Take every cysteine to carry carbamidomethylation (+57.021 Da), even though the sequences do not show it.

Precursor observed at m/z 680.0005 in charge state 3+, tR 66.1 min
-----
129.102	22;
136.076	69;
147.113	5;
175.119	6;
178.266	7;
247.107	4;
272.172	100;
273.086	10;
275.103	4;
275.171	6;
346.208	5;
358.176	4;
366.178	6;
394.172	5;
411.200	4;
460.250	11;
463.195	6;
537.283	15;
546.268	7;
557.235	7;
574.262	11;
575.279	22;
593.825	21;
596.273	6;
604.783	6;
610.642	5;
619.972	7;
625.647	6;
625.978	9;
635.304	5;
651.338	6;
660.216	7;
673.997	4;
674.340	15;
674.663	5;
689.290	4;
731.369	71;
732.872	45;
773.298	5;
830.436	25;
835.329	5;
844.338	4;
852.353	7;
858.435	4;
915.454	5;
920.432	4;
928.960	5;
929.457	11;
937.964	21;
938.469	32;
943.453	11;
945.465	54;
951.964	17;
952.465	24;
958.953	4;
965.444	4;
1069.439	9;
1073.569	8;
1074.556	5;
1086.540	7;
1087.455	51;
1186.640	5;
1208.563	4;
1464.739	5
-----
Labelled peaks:
147.113 → y1
275.171 → y3
346.208 → y4
460.250 → y5
575.279 → y6
731.369 → y8
830.436 → y9
945.465 → y10
1073.569 → y11
537.283 → y11 2+
1186.640 → y12
593.825 → y12 2+
651.338 → y13 2+
1464.739 → y14
732.872 → y14 2+
937.964 → y18 2+
625.647 → y18 3+
275.103 → b2
574.262 → b5
852.353 → b7
965.444 → b8
1208.563 → b10
604.783 → b10 2+
129.102 → y1-H2O
928.960 → y18-H2O 2+
929.457 → y18-NH3 2+
557.235 → b5-NH3
835.329 → b7-NH3
596.273 → b10-NH3 2+
247.107 → a2
546.268 → a5
673.997 → parent-H2O 3+
411.200 → internal E(-18.01)NGK
136.076 → immonium Y
625.978 → y18 3+ isotope
938.469 → y18 2+ isotope
Putative peptide: YE(-18.01)NGKYDIKDVGVDNAGAK - strong
Chemical formula: C89H136N24O31 | Calculated mass: 2036.9803 Da | Mass error: -0.3 ppm | Intensity explained: 62% | Bonds covered: 14 of 18 | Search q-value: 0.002 | Precursor neutral mass: 2036.980 Da

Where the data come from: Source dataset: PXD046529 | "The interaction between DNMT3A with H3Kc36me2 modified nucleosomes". The sample was prepared from Homo sapiens. Conditions of this sample: material: recombinant DNMT3A1 (1-427) in complex with H3Kc36me2 nucleosomes; treatment: EDC/sulfo-NHS cross-linking; extract: gel bands above DNMT3A1 1-427, tryptic digest. Digested with trypsin. Instrument of acquisition: Orbitrap Fusion Lumos.